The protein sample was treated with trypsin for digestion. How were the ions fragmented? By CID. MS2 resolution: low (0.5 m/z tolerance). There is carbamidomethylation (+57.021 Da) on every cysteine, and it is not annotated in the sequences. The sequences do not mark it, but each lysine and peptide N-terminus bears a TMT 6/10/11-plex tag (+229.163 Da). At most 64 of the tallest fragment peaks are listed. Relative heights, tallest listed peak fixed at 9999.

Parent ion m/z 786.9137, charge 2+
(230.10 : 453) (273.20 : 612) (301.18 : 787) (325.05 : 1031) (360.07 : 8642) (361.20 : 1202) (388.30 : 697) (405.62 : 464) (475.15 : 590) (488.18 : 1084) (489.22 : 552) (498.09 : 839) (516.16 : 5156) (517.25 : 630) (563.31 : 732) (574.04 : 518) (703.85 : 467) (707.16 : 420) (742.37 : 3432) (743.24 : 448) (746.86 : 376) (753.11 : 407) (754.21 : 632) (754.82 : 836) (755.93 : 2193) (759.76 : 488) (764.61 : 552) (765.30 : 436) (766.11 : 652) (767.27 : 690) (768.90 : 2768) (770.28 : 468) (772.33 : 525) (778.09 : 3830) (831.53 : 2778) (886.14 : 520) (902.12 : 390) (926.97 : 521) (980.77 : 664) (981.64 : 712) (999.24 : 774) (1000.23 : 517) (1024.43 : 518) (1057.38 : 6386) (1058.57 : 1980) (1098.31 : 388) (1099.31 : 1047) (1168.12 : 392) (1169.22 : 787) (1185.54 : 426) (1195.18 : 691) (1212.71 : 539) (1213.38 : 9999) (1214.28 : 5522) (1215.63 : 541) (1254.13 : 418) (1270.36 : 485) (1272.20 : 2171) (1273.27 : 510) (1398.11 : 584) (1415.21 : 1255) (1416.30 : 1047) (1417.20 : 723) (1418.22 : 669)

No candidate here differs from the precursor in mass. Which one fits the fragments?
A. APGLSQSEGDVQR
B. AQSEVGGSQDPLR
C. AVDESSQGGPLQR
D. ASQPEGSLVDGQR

D
The b and y ion matches total 6 for A, 5 for B, 4 for C and 16 for D.

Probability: 99%
Identified fragments: a1 at 273.20, b1 at 301.18, y3 or a2 at 360.07, y4 at 475.15, a3 at 488.18, b3-18 at 498.09, b3 at 516.16, b3+i at 517.25, y5 at 574.04, b5 at 742.37, b5+i at 743.24, precursor-18(2+) at 778.09, y8 at 831.53, b7 at 886.14, b8 at 999.24, b8+i at 1000.23, y10 at 1057.38, y10+i at 1058.57, b9 at 1098.31, b10 at 1213.38, b10+i at 1214.28, b11 at 1270.36, y12 at 1272.20, y12+i at 1273.27